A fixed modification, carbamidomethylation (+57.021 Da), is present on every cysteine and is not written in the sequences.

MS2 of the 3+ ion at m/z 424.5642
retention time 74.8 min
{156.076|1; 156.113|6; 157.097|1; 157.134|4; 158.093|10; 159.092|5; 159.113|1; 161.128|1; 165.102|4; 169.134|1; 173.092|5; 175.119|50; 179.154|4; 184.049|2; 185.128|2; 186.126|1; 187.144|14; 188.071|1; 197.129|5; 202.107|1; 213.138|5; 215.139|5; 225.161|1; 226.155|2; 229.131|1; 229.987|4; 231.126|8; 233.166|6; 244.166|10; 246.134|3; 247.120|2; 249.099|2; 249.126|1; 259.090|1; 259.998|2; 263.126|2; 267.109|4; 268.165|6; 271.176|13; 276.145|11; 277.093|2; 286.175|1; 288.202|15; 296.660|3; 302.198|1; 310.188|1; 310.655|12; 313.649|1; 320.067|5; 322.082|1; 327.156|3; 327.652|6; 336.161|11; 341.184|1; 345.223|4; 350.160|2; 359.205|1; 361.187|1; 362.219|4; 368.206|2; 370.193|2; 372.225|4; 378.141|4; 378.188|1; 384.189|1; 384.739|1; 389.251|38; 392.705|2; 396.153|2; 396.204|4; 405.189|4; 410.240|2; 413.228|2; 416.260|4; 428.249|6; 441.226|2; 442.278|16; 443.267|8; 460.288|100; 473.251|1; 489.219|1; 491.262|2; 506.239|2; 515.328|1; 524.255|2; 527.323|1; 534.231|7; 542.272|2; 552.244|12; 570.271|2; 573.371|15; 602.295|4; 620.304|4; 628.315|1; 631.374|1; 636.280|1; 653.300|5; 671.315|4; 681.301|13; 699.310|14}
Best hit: [+27.9949]-KHEEFIATIR (prob. 85%)
Calculated monoisotopic mass: 1270.6670 Da
Neutral mass: 1270.671 Da
Fragment annotation:
| m/z | ion |
|---|---|
| 175.119 | y1 |
| 288.202 | y2 |
| 389.251 | y3 |
| 460.288 | y4 |
| 573.371 | y5 |
| 157.097 | b1 |
| 552.244 | b4 |
| 699.310 | b5 |
| 350.160 | b5²⁺ |
| 158.093 | y1-NH3 |
| 271.176 | y2-NH3 |
| 372.225 | y3-NH3 |
| 186.126 | y3-H2O²⁺ |
| 442.278 | y4-H2O |
| 276.145 | b2-H2O |
| 405.189 | b3-H2O |
| 534.231 | b4-H2O |
| 681.301 | b5-H2O |
| 671.315 | a5 |
| 157.134 | IA-CO internal |
| 173.092 | AT internal |
| 185.128 | IA internal |
| 187.144 | TI-CO internal |
| 197.129 | TI-H2O internal |
| 215.139 | TI internal |
| 249.099 | HE-H2O internal |
| 259.090 | EE internal |
| 267.109 | HE internal |
| 268.165 | IAT-H2O internal |
| 286.175 | IAT internal |
| 378.141 | HEE-H2O internal |
| 396.153 | HEE internal |

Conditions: The sample derives from Mus musculus. Anti-HA immunoprecipitation of Dp71 complexes from adult mouse brain tissue; LC-MS/MS on a Q Exactive. Proteins were proteolysed with trypsin. Acquisition details: instrument Q Exactive, fragmentation HCD.